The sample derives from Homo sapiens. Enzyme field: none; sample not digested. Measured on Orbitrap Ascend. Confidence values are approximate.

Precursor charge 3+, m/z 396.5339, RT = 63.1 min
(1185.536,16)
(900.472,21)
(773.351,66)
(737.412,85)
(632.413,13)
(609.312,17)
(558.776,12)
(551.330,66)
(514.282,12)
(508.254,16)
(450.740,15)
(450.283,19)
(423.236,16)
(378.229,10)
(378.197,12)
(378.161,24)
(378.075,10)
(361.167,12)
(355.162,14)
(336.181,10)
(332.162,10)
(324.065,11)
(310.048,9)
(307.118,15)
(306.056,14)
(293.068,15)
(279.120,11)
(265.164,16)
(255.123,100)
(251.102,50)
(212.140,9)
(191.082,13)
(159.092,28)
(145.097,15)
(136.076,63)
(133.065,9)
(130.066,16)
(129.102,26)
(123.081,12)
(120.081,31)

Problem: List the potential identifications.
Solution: ATDYWTFRK
Reliability: almost certain
Alternative assignments: none close

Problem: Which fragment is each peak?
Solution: 120.081 is immonium F, 129.102 is y1-18, 136.076 is immonium Y, 145.097 is a2, 159.092 is immonium W, 450.283 is y3, 450.740 is y6^2+, 508.254 is y7^2+, 551.330 is y4, 558.776 is y8^2+, 737.412 is y5, 900.472 is y6

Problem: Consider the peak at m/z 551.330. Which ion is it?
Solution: m/z 551.330 is y4: the last 4 residues (TFRK), charge 1+.